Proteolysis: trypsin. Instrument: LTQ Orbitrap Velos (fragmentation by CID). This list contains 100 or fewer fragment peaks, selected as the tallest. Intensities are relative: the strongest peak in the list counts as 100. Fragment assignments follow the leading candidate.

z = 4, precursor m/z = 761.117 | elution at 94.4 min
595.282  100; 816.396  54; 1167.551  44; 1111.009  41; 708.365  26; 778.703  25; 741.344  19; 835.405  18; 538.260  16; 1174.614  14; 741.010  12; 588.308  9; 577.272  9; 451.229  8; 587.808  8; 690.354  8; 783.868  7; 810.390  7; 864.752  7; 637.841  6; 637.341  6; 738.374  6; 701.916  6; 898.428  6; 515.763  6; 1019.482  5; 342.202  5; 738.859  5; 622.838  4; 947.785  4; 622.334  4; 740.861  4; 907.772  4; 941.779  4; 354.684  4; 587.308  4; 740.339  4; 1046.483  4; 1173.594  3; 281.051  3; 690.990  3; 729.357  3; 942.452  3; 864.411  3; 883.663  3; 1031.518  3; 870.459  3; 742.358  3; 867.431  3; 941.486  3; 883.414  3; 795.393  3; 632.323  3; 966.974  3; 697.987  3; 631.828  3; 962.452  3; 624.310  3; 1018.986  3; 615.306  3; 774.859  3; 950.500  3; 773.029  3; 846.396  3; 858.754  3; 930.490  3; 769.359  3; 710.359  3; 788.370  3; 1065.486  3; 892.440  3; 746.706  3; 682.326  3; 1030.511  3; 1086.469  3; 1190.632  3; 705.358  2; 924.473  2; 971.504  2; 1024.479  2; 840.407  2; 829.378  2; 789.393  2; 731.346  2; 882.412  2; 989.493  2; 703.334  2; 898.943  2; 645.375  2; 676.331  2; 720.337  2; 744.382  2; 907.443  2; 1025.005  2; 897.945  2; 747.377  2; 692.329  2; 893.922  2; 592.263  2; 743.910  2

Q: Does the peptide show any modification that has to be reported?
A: Yes. Modification list: deamidation on Q25.

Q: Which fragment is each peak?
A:
mz,ion
451.229,y(3) +FQ(+0.98)R
538.260,y(4) +S
595.282,y(5) +G
708.365,y(6) +L
354.684,y(6)++
950.500,y(8) +EL
783.868,y(13)++
840.407,y(14)++ +L
962.452,y(16)++ +ED
690.990,y(17)+++ +F
947.785,y(24)+++
870.459,b(8)
971.504,b(9) +T
624.310,b(11)++ +FE
738.374,b(13)++ +DL
846.396,b(15)++ +SE
1046.483,b(18)++ +EDR
697.987,b(18)+++
1111.009,b(19)++ +E
741.010,b(19)+++
1167.551,b(20)++ +L
778.703,b(20)+++
816.396,b(21)+++ +L
835.405,b(22)+++ +G
864.411,b(23)+++ +S
577.272,y(5)-H2O
690.354,y(6)-H2O
731.346,y(12)-H2O++
774.859,y(13)-H2O++
740.339,b(7)-NH3
615.306,b(11)-H2O++
729.357,b(13)-H2O++
741.344,b(19)+++ isotope
864.752,b(23)+++ isotope

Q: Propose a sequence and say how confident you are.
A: {"SLEDKSPLTFEDLSEEDRELLGSFQ(+0.98)R": 0.98}